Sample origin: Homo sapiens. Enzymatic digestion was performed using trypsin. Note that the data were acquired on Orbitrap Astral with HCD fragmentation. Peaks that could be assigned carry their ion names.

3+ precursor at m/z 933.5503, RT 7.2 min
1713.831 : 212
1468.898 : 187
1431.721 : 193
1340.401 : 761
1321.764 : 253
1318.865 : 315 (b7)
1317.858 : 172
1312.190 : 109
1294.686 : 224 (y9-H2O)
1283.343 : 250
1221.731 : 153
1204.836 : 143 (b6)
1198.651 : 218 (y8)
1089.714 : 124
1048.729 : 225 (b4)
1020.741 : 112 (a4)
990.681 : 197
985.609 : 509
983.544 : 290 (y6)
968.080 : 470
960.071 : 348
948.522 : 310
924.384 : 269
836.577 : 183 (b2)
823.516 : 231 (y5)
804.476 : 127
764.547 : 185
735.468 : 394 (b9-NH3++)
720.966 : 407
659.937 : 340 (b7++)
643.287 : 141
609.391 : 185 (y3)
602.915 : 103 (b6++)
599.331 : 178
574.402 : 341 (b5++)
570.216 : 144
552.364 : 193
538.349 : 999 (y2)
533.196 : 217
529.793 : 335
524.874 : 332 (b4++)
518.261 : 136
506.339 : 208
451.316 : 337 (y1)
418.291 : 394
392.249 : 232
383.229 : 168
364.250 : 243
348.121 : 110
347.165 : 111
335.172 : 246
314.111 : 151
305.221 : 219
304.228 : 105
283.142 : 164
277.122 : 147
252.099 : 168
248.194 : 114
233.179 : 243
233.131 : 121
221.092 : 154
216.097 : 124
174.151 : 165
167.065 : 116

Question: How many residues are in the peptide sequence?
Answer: 18 residues.

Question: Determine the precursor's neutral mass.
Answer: 2797.629 Da, obtained as 3 × (m/z − 1.00728).

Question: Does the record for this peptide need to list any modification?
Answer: Yes. What should be reported: a TMTpro tag on the N-terminus, a TMTpro tag on K1, carbamidomethylation on C13 and a TMTpro tag on K18.

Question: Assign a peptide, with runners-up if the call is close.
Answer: [+304.2071]-K[+304.2071]VIVVGNPANTNC[+57.0215]LTASK[+304.2071] [0.99]

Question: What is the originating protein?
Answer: Malate dehydrogenase, cytoplasmic (MDH1, P40925), residues 125 to 142.

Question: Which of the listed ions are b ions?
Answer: b2, b4, b5, b6 and b7.

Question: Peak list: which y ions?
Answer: y1, y2, y3, y5, y6 and y8.

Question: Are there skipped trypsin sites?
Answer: Missed after K1; count 1.